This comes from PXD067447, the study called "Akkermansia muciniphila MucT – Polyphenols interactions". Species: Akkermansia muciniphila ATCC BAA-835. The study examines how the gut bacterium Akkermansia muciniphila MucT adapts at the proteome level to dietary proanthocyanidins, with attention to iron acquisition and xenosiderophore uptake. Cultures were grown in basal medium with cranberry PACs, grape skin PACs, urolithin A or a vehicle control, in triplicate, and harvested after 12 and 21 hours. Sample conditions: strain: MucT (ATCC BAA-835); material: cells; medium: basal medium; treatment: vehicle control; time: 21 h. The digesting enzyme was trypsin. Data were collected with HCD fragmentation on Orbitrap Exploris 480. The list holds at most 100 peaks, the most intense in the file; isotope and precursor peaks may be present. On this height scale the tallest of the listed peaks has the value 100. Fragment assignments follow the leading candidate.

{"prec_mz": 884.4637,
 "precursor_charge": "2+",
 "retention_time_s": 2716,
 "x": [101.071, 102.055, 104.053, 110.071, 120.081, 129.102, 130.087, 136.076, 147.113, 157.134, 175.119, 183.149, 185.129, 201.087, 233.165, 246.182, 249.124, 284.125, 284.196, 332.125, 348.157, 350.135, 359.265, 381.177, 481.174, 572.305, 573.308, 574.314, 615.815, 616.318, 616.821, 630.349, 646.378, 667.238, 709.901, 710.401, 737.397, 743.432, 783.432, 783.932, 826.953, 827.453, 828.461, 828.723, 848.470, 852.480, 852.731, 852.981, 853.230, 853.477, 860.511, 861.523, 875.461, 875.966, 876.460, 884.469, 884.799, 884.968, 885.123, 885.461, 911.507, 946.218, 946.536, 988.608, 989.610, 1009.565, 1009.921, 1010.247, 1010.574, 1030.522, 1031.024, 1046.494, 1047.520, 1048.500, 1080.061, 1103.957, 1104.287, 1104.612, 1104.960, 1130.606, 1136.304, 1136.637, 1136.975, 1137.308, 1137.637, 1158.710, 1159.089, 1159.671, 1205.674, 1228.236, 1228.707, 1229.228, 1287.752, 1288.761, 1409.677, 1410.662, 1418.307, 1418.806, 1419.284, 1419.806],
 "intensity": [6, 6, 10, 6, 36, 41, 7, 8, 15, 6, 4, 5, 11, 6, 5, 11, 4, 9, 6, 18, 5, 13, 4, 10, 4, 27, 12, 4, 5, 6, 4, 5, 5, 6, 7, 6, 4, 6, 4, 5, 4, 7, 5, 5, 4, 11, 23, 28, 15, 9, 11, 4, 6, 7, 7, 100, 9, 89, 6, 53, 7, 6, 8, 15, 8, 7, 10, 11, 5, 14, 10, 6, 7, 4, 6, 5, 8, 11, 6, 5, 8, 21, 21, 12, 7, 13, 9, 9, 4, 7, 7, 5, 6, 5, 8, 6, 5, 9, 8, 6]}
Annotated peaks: y1 (147.113), y2 (246.182), y3 (359.265), y6 (646.378), y8 (860.511), y9 (988.608), y11 (1158.710), y12 (1287.752), y13 (1418.806), y13²⁺ (709.901), y14²⁺ (783.432), y15²⁺ (826.953), b3 (350.135), b4 (481.174), b6 (667.238), b13 (1409.677), y1-H2O (129.102), y1-NH3 (130.087), b3-H2O (332.125), p-H2O²⁺ (875.461), p²⁺ (884.469), E immonium (102.055), M immonium (104.053), F immonium (120.081), y13²⁺ 13C (710.401), y14²⁺ 13C (783.932), y15²⁺ 13C (827.453), p-H2O²⁺ 13C (875.966), p-H2O²⁺ 13C2 (876.460), p²⁺ 13C (884.968), y9 13C (989.610), y12 13C (1288.761), y13 13C (1419.806)
Best candidate: DSFMEGIKTLTGEIVK
Confidence in the match: confident
PTMs: none | Elemental formula: C78H130N18O26S | Calculated mass: 1766.9124 Da | Error: +0.2 ppm | Explained intensity: 45% | Measured neutral mass: 1766.913 Da | Order taken from the database: T9-L10, T11-E13